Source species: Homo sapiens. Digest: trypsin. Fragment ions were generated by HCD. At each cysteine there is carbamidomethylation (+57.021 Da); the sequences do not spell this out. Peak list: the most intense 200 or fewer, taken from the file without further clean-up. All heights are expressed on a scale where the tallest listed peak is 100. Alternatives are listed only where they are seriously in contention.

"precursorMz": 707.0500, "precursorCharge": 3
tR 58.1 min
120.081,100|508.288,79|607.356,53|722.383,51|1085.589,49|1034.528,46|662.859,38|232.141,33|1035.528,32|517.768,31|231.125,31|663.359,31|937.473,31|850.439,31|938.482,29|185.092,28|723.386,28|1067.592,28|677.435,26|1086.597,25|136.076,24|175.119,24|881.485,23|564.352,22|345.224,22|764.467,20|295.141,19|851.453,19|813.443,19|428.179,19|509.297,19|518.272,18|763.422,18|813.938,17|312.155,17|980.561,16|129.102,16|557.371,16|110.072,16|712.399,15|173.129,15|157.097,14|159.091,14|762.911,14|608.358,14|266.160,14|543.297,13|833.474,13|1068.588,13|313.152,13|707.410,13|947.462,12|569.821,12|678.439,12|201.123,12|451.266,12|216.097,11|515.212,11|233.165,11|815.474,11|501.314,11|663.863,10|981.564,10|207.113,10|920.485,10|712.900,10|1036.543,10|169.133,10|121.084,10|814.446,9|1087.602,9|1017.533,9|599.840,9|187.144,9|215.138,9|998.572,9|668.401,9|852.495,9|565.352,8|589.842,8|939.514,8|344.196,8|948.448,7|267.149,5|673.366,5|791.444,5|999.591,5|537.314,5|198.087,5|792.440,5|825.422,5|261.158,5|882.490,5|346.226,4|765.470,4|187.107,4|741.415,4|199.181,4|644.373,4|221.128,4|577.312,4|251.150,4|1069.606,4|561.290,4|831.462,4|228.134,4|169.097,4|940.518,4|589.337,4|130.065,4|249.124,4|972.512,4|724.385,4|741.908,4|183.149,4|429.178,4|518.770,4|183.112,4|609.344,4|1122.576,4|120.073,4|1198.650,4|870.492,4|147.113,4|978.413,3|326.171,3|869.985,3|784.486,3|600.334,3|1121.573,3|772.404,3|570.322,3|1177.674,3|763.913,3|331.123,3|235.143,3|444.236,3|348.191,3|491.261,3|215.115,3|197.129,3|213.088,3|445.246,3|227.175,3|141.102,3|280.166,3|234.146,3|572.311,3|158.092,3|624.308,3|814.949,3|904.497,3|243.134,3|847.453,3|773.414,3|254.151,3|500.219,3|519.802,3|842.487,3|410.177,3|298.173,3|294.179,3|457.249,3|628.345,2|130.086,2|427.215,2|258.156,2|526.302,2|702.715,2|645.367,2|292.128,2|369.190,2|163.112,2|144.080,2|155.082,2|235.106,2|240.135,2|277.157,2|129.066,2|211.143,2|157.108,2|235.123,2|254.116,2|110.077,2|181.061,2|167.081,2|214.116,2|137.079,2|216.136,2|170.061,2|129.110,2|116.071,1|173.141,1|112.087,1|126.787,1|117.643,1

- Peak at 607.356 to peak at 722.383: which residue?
  Gap: 115.027 | Match: aspartate (D) | Residue mass: 115.027

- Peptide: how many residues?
  19 residues in total.

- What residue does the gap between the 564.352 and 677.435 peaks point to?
  They sit 113.083 apart, and that matches leucine or isoleucine (L/I) (residue mass 113.084).

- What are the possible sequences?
  SLLHLLSSFSPSQDVYLGR
Probability: 90%
Competing matches: none close

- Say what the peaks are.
  110.072 = imm(H), 112.087 = imm(R-NH3), 120.081 = imm(F), 121.084 = imm(F) 13C, 136.076 = imm(Y), 137.079 = imm(Y) 13C, 157.097 = int SP-CO, 157.108 = y1-H2O+, 158.092 = y1-NH3+, 167.081 = int SP-H2O, 173.129 = a2+, 175.119 = y1+, 183.112 = b2-H2O+, 185.092 = int SP, 198.087 = int SQ-H2O, 199.181 = int LL-CO, 201.123 = b2+, 207.113 = int SF-CO, 215.115 = y2-NH3+, 216.097 = int SQ, 227.175 = int LL, 232.141 = y2+, 235.106 = int SF, 251.150 = int LH, 277.157 = int YL, 295.141 = int PSQ-H2O, 313.152 = int PSQ, 331.123 = int SQD, 345.224 = y3+, 346.226 = y3+ 13C, 428.179 = int PSQD, 429.178 = int PSQD 13C, 451.266 = b4+, 491.261 = y4-NH3+, 508.288 = y4+, 517.768 = y9++, 518.272 = y9++ 13C, 518.770 = y9++ 13C2, 543.297 = b10++, 564.352 = b5+, 565.352 = b5+ 13C, 607.356 = y5+, 608.358 = y5+ 13C, 677.435 = b6+, 678.439 = b6+ 13C, 722.383 = y6+, 723.386 = y6+ 13C, 724.385 = y6+ 13C2, 764.467 = b7+, 765.470 = b7+ 13C, 850.439 = y7+, 937.473 = y8+, 938.482 = y8+ 13C, 980.561 = b9-H2O+, 981.564 = b9-H2O+ 13C, 998.572 = b9+, 1034.528 = y9+, 1035.528 = y9+ 13C, 1067.592 = b10-H2O+, 1068.588 = b10-H2O+ 13C, 1085.589 = b10+, 1086.597 = b10+ 13C, 1087.602 = b10+ 13C2
Probably mixed in: KHPVDTLFFLTTVWTRPGPEVLNR [z=4] - 266.160 = b2+, 501.314 = y4+, 577.312 = b5+, 791.444 = b7+, 881.485 = y8+